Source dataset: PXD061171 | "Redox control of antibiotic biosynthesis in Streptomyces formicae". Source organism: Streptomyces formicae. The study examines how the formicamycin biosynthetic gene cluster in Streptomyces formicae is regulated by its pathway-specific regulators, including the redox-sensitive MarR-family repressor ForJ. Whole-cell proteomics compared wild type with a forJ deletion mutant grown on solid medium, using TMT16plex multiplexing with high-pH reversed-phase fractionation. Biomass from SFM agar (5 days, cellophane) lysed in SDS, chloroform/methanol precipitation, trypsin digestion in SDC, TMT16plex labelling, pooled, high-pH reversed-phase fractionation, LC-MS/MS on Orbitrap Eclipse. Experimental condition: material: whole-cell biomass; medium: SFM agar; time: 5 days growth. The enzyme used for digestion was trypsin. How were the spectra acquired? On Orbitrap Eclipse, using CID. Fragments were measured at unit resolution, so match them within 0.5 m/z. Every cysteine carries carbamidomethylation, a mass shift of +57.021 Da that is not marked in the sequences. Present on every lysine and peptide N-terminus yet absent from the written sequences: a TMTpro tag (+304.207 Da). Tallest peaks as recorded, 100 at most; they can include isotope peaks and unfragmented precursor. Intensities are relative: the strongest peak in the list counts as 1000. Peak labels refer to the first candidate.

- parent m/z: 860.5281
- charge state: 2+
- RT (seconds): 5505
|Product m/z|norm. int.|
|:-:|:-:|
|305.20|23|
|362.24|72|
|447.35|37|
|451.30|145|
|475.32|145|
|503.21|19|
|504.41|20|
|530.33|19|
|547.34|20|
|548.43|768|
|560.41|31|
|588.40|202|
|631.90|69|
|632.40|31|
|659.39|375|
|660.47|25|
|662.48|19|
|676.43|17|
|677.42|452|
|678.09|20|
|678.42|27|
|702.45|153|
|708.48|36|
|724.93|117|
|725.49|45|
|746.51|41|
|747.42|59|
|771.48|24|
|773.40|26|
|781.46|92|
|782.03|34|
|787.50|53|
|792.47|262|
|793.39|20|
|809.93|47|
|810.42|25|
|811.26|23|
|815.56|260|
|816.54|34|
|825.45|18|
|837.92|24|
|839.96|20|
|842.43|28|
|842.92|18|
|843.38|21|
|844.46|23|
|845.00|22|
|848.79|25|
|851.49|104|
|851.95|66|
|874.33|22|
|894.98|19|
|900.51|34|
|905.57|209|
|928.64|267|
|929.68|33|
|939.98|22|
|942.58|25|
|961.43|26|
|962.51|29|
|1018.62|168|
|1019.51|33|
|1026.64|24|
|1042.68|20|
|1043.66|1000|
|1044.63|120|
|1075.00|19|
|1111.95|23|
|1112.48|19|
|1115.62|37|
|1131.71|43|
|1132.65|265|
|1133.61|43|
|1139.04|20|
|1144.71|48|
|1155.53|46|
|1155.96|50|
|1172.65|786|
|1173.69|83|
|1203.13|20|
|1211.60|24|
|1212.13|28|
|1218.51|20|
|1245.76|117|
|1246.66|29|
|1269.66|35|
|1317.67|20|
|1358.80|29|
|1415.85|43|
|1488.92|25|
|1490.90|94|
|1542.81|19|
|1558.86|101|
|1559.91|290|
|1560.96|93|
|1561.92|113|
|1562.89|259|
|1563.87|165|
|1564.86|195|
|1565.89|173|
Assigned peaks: 362.24 is b1 | 447.35 is a2 | 451.30 is y1 | 475.32 is b2 | 530.33 is y2-H2O | 548.43 is y2 | 560.41 is a3 | 588.40 is b3 | 659.39 is y3-H2O | 677.42 is y3 | 702.45 is b4 | 787.50 is a5 | 792.47 is y4 | 793.39 is y4 M+1 | 815.56 is b5 | 816.54 is b5 M+1 | 851.49 is parent-H2O++ | 905.57 is y5 | 928.64 is b6 | 929.68 is b6 M+1 | 1018.62 is y6 | 1019.51 is y6 M+1 | 1026.64 is b7-NH3 | 1043.66 is b7 | 1044.63 is b7 M+1 | 1115.62 is y7-NH3 | 1132.65 is y7 | 1133.61 is y7 M+1 | 1144.71 is a8 | 1172.65 is b8 | 1173.69 is b8 M+1 | 1245.76 is y8 | 1246.66 is y8 M+1 | 1269.66 is b9 | 1358.80 is y9
Top hit: GLINLLDEPK 0.99
Mods: only the fixed ones; Formula: C66[13C]14H136N14[15N]4O22; Calculated mass: 1719.0428 Da; Intensity explained: 67%; Cleavages seen: 9 of 9; Organism: Streptomyces formicae; Precursor neutral mass: 1719.042 Da; Residues whose order the peaks leave open: none